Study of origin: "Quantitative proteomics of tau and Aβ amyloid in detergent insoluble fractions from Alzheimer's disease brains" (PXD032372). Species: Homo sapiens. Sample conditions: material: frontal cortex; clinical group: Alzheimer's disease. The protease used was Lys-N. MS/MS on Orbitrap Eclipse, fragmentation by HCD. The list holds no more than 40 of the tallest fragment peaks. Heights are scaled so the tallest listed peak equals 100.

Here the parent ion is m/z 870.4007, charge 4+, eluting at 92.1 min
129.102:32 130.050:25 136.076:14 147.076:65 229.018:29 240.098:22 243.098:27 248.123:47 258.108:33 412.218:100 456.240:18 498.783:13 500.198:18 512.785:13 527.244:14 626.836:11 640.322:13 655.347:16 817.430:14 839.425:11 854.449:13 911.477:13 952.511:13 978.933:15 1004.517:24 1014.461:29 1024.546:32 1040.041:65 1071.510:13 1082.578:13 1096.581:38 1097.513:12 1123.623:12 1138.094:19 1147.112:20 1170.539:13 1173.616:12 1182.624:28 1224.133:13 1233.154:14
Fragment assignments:
- 130.050: y1-NH3
- 136.076: imm Y
- 147.076: y1
- 243.098: b2
- 412.218: y4
- 500.198: b4
- 527.244: internal PTAEQ
- 978.933: y17(2+)
- 1170.539: y21(2+)
Proposed sequence: [+42.0106]-AEQEPTAEQLAQIAAENEEDEHSVNYKPPAQ
Chance of being right: 90%
Modifications: acetylation on the N-terminus | Molecular formula: C147H224N40O58 | Precursor mass error: -2.0 ppm | Bond coverage: 6 of 30 | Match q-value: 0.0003 | Taxon: Homo sapiens | Order not shown by the fragments: A1-E2, Q3-E4, P5-L10, A11-A14, A15-K27, P28-A30